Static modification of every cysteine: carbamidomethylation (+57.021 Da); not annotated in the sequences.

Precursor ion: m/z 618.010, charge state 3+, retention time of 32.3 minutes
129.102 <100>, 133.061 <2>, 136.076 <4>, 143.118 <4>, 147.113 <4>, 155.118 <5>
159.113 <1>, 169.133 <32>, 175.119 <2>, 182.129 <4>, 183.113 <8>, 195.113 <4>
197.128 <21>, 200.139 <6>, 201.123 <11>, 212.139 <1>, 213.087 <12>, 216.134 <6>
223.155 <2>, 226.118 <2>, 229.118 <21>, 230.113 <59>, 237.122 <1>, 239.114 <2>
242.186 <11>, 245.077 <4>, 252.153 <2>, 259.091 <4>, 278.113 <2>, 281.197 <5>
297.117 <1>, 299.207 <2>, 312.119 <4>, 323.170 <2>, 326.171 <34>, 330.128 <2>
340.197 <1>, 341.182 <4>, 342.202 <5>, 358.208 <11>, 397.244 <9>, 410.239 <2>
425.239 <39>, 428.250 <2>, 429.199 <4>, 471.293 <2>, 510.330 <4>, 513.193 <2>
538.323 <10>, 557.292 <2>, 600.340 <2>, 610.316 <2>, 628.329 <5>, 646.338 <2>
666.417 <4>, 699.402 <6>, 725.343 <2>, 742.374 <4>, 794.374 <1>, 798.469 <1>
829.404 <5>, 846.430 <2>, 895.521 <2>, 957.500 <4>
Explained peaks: y1+ = 133.061, b2-H2O+ = 182.129, b2-NH3+ = 183.113, b2+ = 200.139, y2-NH3+ = 213.087, y2+ = 230.113, b3-H2O+ = 281.197, b3+ = 299.207, internal-EEA-H2O = 312.119, internal-PVE = 326.171, internal-EEA = 330.128, y3-H2O+ = 340.197, y3-NH3+ = 341.182, internal-EVI = 342.202, y3+ = 358.208, b4-H2O+ = 410.239, internal-PVEV = 425.239, b4+ = 428.250, internal-AVEE = 429.199, y4+ = 471.293, internal-PVEVI = 538.323, b5+ = 557.292, b6-H2O+ = 610.316, b6+ = 628.329, internal-PVEVIK = 666.417, y6+ = 699.402, b7-NH3+ = 725.343, b7+ = 742.374, y7+ = 798.469, b8+ = 829.404, y8+ = 895.521, b9+ = 957.500
Sequences that fit:
- KAVEEANSKPVEVIKPN - 0.99
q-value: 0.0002
Source protein: Endoplasmic reticulum transmembrane helix translocase (SPF1, P39986)
Location: 908-924
Organism: Saccharomyces cerevisiae
Precursor neutral mass: 1851.008 Da

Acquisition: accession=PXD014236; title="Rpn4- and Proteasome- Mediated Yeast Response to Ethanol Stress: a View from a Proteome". The sample was taken from Saccharomyces cerevisiae. Sample conditions: medium: YPD. Proteins were digested with trypsin. Which instrument? Q Exactive HF.